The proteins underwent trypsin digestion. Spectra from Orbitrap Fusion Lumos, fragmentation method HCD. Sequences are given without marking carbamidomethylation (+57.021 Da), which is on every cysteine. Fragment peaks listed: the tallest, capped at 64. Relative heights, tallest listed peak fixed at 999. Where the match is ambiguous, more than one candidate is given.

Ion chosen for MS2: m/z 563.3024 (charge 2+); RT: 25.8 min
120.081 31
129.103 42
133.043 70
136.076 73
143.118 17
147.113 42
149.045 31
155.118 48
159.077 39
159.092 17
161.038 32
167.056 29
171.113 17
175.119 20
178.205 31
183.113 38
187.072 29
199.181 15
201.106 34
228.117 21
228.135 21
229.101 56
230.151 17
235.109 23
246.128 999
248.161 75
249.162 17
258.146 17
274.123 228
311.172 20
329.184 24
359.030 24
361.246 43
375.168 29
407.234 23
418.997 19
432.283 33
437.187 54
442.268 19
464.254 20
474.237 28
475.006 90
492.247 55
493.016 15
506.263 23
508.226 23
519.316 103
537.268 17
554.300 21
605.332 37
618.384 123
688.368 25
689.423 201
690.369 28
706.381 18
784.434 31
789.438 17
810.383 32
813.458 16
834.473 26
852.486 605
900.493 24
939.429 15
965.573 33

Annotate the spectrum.
m/z 129.10: y1-H2O
m/z 133.04: a1
m/z 136.08: imm(Y)
m/z 143.12: int(AV-CO)
m/z 147.11: y1
m/z 159.08: int(SA)
m/z 171.11: int(AV)
m/z 230.15: y2-H2O
m/z 235.11: int(YA)
m/z 246.13: a2
m/z 248.16: y2
m/z 258.15: int(AVS)
m/z 274.12: b2
m/z 329.18: int(AVSA)
m/z 361.25: y3
m/z 432.28: y4
m/z 437.19: b3
m/z 508.23: b4
m/z 519.32: y5
m/z 554.30: parent-H2O++
m/z 618.38: y6
m/z 689.42: y7
m/z 834.47: y8-H2O
m/z 852.49: y8
m/z 965.57: y9

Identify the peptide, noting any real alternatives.
CIYAVSAITK (99%)